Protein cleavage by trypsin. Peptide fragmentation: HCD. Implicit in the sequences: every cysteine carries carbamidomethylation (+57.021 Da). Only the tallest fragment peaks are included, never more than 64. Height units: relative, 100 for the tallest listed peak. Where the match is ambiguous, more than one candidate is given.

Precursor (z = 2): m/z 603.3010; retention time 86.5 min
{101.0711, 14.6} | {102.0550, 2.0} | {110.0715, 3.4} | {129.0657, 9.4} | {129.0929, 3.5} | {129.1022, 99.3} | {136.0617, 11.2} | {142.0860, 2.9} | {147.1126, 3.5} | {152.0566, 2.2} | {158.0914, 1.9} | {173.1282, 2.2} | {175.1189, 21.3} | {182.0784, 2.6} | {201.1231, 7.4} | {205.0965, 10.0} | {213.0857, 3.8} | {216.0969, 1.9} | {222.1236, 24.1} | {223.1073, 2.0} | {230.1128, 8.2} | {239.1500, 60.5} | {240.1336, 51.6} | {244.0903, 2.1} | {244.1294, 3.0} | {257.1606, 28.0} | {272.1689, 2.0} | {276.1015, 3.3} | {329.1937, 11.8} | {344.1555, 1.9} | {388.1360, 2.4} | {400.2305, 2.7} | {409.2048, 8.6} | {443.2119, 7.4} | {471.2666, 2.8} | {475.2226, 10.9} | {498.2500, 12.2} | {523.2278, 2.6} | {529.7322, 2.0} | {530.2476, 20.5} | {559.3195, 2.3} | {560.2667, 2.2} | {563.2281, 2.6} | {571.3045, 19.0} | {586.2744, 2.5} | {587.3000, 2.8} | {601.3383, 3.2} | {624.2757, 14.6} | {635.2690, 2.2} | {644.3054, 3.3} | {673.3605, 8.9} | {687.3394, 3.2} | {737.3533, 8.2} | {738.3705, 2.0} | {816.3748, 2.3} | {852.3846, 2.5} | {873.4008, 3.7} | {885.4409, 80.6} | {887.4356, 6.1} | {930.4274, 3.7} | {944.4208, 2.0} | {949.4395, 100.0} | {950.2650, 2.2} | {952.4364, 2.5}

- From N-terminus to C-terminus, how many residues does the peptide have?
  Length: 10 residues.

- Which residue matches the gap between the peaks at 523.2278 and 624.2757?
  Gap: 101.0479 | Match: threonine (T) | Residue mass: 101.0477

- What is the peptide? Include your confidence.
  1. KQPDITNSM(ox)R (confidence 0.99)

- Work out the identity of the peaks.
  101.0711 = imm(Q); 158.0914 = y1-NH3; 175.1189 = y1; 213.0857 = int. PD; 216.0969 = int. TN; 239.1500 = b2-H2O; 240.1336 = b2-NH3; 257.1606 = b2; 475.2226 = y8++; 523.2278 = y4; 530.2476 = y9-H2O++; 571.3045 = p-CH4SO++; 624.2757 = y5; 673.3605 = y6-CH4SO; 737.3533 = y6; 852.3846 = y7; 885.4409 = y8-CH4SO; 949.4395 = y8